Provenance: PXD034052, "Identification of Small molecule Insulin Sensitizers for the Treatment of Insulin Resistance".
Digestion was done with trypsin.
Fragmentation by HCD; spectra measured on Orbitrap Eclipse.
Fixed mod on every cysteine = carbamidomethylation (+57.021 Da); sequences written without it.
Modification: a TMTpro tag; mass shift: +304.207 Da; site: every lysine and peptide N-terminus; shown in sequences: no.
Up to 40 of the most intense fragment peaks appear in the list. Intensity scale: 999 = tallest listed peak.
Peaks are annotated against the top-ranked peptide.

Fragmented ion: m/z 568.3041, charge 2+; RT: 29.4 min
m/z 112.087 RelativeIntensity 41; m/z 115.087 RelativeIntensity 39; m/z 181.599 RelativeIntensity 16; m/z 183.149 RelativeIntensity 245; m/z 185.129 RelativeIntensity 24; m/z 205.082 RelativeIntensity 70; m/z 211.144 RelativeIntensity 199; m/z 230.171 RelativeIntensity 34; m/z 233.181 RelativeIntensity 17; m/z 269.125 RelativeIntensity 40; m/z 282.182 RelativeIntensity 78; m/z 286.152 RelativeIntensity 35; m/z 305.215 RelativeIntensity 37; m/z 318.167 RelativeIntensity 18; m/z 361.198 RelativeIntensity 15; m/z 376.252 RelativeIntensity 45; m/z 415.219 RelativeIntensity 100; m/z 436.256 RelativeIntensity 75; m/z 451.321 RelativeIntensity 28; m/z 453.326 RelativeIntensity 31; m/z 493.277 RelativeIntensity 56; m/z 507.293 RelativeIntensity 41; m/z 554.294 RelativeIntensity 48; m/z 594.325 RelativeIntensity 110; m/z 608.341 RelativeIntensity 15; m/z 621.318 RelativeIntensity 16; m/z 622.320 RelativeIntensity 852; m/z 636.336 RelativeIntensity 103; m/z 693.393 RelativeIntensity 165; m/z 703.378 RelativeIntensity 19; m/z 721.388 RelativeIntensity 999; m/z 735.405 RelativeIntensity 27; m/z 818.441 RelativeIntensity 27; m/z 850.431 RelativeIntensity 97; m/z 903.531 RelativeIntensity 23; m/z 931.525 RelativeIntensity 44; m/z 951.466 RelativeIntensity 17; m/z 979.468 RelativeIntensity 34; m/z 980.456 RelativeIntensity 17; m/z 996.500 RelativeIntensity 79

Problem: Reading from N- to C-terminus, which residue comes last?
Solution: D (aspartate).

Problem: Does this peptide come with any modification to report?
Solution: No modifications to list.

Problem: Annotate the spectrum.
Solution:
y2: 205.082
y3: 318.167
y4: 415.219
b1: 436.256
b2: 493.277
b3: 622.320
b4: 721.388
b5: 818.441
b6: 931.525
b4-18: 703.378
a3: 594.325
a4: 693.393
a6: 903.531
int(PL-28): 183.149
int(LA): 185.129
int(PL): 211.144
int(PLA): 282.182
intact tag: 305.215

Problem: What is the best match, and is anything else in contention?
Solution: MGEVPLAD
Certainty: 0.99

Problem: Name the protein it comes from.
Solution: Acetyl-CoA acetyltransferase, cytosolic (Acat2, Q8CAY6), residues 137 to 144.